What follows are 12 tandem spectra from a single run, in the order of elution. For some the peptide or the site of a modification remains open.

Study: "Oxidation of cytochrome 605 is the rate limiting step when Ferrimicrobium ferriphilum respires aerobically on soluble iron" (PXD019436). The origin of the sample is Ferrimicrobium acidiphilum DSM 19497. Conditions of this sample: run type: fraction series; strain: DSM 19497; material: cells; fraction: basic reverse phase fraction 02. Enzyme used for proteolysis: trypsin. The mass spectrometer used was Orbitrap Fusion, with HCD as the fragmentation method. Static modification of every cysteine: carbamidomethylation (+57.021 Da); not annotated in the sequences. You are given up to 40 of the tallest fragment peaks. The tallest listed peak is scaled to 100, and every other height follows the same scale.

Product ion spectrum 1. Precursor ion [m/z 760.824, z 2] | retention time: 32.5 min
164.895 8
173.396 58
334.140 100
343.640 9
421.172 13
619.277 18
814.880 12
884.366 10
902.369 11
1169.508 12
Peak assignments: 334.140 is y_2 +PW[Dioxidation]; 421.172 is y_3 +S; 619.277 is y_5 +PT; 902.369 is b_8; 884.366 is b_8-H2O; 1169.508 is b_11-H2O
Match: ESIQAEDEPTSPW[Dioxidation] (tentative, 40%)
Neutral mass: 1519.633 Da

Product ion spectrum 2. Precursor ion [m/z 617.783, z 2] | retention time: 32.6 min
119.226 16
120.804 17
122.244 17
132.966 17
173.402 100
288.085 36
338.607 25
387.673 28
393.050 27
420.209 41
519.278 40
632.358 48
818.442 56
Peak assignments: 420.209 is y_4; 519.278 is y_5 +V; 632.358 is y_6 +I; 818.442 is y_7 +W; 288.085 is b_3 +DGD
Match: DGDEWIVSGQ[Deamidated]K (good, 95%)
PTMs: deamidation on Q10
Formula: C53H79N13O21
Organism: Ferrimicrobium acidiphilum
Neutral mass: 1233.551 Da
Residues whose order the peaks leave open: D1-D3, S8-K11

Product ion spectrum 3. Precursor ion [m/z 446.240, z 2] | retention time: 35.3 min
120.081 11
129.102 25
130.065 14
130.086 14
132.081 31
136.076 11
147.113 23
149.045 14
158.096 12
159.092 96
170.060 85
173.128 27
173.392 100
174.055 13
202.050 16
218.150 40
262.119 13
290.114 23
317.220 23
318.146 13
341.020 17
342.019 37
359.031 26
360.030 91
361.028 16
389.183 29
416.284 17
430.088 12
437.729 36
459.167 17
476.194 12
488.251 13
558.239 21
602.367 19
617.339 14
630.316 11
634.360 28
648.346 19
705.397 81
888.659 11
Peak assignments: 147.113 is y_1 +K; 218.150 is y_2 +A; 317.220 is y_3 +V; 416.284 is y_4 +V; 634.360 is y_5 +W[Dioxidation]; 705.397 is y_6 +A; 476.194 is b_3 +WAW[Dioxidation]; 129.102 is y_1-H2O; 130.086 is y_1-NH3; 617.339 is y_5-NH3; 437.729 is precursor-NH3 2+; 389.183 is int. AW[Dioxidation]V; 488.251 is int. AW[Dioxidation]VV; 159.092 is imm. W
Match: WAW[Dioxidation]VVAK (speculative, 30%) or W[Dioxidation]AWVVAK (speculative, 15%)
Neutral mass: 890.465 Da

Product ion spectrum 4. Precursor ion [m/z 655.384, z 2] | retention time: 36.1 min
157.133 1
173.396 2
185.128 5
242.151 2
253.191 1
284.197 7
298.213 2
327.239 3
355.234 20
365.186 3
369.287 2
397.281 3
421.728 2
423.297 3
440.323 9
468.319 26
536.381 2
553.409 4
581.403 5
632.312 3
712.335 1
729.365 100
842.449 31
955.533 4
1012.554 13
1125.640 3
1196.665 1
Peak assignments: 632.312 is y_7; 729.365 is y_8 +P; 365.186 is y_8 2+; 842.449 is y_9 +I; 421.728 is y_9 2+; 955.533 is y_10 +I; 1012.554 is y_11 +G; 1125.640 is y_12 +L; 185.128 is b_2 +IA; 298.213 is b_3 +L; 355.234 is b_4 +G; 468.319 is b_5 +I; 581.403 is b_6 +I; 712.335 is y_8-NH3; 157.133 is a_2; 327.239 is a_4; 440.323 is a_5; 553.409 is a_6; 242.151 is int. ALG; 284.197 is int. LGI; 397.281 is int. LGII
Match: IALGIIPGGGGTQR (firm, 99%)
PTMs: none
Formula: C57H100N18O17
Organism: Ferrimicrobium acidiphilum
Neutral mass: 1308.753 Da
Residues whose order the peaks leave open: I1-A2, G8-R14

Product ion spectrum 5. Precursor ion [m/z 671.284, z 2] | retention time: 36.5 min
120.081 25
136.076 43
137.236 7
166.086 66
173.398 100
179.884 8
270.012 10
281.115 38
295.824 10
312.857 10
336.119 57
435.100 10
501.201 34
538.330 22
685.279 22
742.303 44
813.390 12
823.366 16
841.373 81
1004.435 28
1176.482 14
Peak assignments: 166.086 is y_1 +F; 281.115 is y_2 +D; 501.201 is y_4 +YG; 685.279 is b_7; 742.303 is b_8 +G; 841.373 is b_9 +V; 1004.435 is b_10 +Y; 1176.482 is b_12 +GD; 823.366 is b_9-H2O; 336.119 is int. YGD; 120.081 is imm. F; 136.076 is imm. Y
Match: DPATGDQGVYGDF (firm, 99%)
PTMs: none
Formula: C58H80N14O23
Organism: Ferrimicrobium acidiphilum
Neutral mass: 1340.553 Da
Residues whose order the peaks leave open: D1-Q7

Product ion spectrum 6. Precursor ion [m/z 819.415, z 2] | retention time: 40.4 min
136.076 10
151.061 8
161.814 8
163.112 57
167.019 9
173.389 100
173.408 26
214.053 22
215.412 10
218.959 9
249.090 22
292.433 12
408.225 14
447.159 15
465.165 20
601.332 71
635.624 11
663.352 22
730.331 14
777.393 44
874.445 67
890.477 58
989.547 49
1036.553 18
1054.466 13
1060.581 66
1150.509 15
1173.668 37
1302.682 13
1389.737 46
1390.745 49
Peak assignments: 663.352 is y_5; 777.393 is y_6 +N; 890.477 is y_7 +L; 989.547 is y_8 +V; 1060.581 is y_9 +A; 1173.668 is y_10 +L; 1389.737 is y_12 +SE; 249.090 is b_2 +TM[Oxidation]; 465.165 is b_4 +SE; 447.159 is b_4-H2O; 1390.745 is y_12 M+1
Match: TM[Oxidation]SELAVLNANW[Dioxidation]LK (good, 85%)
PTMs: oxidation on M2 and dioxidation on W12
Formula: C71H116N18O24S
Organism: Ferrimicrobium acidiphilum
Neutral mass: 1636.815 Da
Residues whose order the peaks leave open: T1-M2, S3-E4, A10-K14

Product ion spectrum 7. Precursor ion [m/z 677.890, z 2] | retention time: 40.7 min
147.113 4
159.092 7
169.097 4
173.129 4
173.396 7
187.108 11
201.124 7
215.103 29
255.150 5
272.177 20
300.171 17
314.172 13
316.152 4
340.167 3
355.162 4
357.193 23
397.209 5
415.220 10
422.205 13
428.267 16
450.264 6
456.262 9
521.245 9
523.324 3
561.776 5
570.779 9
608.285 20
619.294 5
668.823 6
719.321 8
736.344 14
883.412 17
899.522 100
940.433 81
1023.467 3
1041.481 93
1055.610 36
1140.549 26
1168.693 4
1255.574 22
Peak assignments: 147.113 is y_1 +K; 899.522 is y_8; 450.264 is y_8 2+; 1055.610 is y_10 +GV; 1168.693 is y_11 +L; 300.171 is b_2 +WL; 357.193 is b_3 +G; 456.262 is b_4 +V; 272.177 is a_2; 428.267 is a_4; 159.092 is imm. W
Match: WLGVPVVQ[Deamidated]VTQK (tentative, 40%) or WLGVPVVQVTQ[Deamidated]K (speculative, 35%)
Neutral mass: 1353.765 Da

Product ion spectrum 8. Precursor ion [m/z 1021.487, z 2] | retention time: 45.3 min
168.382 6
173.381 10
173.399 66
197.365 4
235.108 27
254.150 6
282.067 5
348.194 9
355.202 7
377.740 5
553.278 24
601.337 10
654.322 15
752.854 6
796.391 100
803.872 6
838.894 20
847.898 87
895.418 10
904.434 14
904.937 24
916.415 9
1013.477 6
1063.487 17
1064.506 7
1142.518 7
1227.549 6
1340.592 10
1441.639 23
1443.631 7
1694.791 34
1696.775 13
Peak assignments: 553.278 is y_5; 654.322 is y_6 +T; 916.415 is y_8 +DF; 1063.487 is y_9 +F; 1340.592 is y_11 +NY; 1441.639 is y_12 +T; 1694.791 is y_15 +PGV; 847.898 is y_15 2+; 904.434 is y_16 2+ +L; 235.108 is b_2 +YA; 348.194 is b_3 +L; 601.337 is b_6 +PGV; 838.894 is y_15-H2O 2+; 254.150 is int. PGV; 904.937 is y_16 2+ M+1
Match: YALPGVTNYFDFTPQHTA (good, 90%)
PTMs: none
Formula: C96H132N22O28
Organism: Ferrimicrobium acidiphilum
Neutral mass: 2040.959 Da
Residues whose order the peaks leave open: Y1-A2, P4-V6, N8-Y9, D11-F12, P14-A18

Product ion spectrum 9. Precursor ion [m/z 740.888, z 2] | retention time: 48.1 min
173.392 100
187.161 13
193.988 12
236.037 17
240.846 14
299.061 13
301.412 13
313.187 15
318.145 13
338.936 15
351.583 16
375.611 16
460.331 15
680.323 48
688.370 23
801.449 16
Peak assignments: 680.323 is y_7; 313.187 is b_3 +LAQ; 688.370 is b_6 +FVE; 801.449 is b_7 +L
Match: LAQFVELPFTSASA (tentative, 60%)
Neutral mass: 1479.761 Da

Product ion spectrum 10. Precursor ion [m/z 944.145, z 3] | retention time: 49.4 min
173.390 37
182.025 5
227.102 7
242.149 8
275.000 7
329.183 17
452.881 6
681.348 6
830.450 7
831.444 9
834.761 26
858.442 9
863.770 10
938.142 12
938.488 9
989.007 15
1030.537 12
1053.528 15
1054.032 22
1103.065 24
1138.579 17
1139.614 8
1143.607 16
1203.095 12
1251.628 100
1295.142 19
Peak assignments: 830.450 is y_8; 1030.537 is y_10 +Q[Deamidated]A; 1143.607 is y_11 +L; 989.007 is y_18 2+; 1053.528 is y_19 2+ +E; 1103.065 is y_20 2+ +V; 1138.579 is y_21 2+ +A; 1203.095 is y_22 2+ +E; 1251.628 is y_23 2+ +P; 1295.142 is y_24 2+ +S; 863.770 is y_24 3+; 242.149 is b_3 +AGL; 329.183 is b_4 +S; 938.142 is precursor-H2O 3+; 227.102 is int. PE; 1054.032 is y_19 2+ M+1
Match: AGLSPEAVEYVFMGHVLQ[Deamidated]AGQGQITAR (tentative, 60%) or AGLSPEAVEYVFMGHVLQAGQGQ[Deamidated]ITAR (speculative, 15%) or AGLSPEAVEYVFMGHVLQAGQ[Deamidated]GQITAR (speculative, 10%)
Organism: Ferrimicrobium acidiphilum
Neutral mass: 2829.413 Da

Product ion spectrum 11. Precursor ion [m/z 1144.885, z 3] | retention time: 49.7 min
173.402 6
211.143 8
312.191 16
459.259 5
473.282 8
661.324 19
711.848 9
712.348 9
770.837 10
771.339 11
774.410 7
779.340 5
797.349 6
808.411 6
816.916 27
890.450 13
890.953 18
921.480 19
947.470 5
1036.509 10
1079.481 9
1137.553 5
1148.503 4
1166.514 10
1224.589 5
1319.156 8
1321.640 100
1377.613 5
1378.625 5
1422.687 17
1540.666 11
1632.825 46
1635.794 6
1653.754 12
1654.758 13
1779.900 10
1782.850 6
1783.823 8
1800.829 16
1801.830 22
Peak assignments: 473.282 is y_4; 774.410 is y_7 +SVD; 921.480 is y_8 +F; 1036.509 is y_9 +N[Deamidated]; 1137.553 is y_10 +T; 1224.589 is y_11 +S; 1321.640 is y_12 +P; 661.324 is y_12 2+; 1422.687 is y_13 +T; 711.848 is y_13 2+; 1632.825 is y_15 +PL; 816.916 is y_15 2+; 1779.900 is y_16 +F; 890.450 is y_16 2+; 797.349 is b_8; 1079.481 is b_12; 1166.514 is b_13 +S; 1377.613 is b_15 +PN; 1540.666 is b_16 +Y; 1653.754 is b_17 +I; 1800.829 is b_18 +F; 779.340 is b_8-H2O; 1148.503 is b_13-H2O; 211.143 is int. PL; 312.191 is int. PLT; 459.259 is int. FPLT; 712.348 is y_13 2+ M+1; 890.953 is y_16 2+ M+1; 1378.625 is b_15 M+1; 1654.758 is b_17 M+1; 1801.830 is b_18 M+1
Match: GGTAYFAEGPGASPNYIFPLTPSTN[Deamidated]FSVDNLAR (good, 90%)
PTMs: deamidation on N25
Formula: C156H226N38O50
Organism: Ferrimicrobium acidiphilum
Neutral mass: 3431.633 Da
Residues whose order the peaks leave open: G1-E8, G9-A12, P14-N15, P19-L20, S27-D29, N30-R33

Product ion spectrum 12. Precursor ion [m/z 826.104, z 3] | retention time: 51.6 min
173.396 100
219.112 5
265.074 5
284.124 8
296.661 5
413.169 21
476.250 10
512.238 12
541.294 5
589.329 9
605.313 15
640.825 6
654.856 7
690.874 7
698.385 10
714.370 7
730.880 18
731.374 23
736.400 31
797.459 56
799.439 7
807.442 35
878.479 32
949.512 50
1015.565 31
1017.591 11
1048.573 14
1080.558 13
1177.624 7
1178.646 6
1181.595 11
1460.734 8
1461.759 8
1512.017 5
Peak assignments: 476.250 is y_4; 589.329 is y_5 +L; 736.400 is y_6 +F; 807.442 is y_7 +A; 878.479 is y_8 +A; 949.512 is y_9 +A; 1048.573 is y_10 +V; 1177.624 is y_11 +E; 1460.734 is y_14 +PGE; 730.880 is y_14 2+; 1080.558 is y_20 2+; 219.112 is b_2 +FA; 1015.565 is b_9; 714.370 is b_13 2+; 640.825 is b_12-H2O 2+; 284.124 is int. PGE; 413.169 is int. PGEE; 512.238 is int. PGEEV; 698.385 is int. PPKEFV
Match: FAPPKEFVVPGEEVAAAFLDVSR isolated at M+1 (firm, 99%)
PTMs: none
Formula: C116H175N27O33
Organism: Ferrimicrobium acidiphilum
Neutral mass: 2475.290 Da (M+1 peak)
Residues whose order the peaks leave open: F1-A2, P4-V9, P10-E12, D20-R23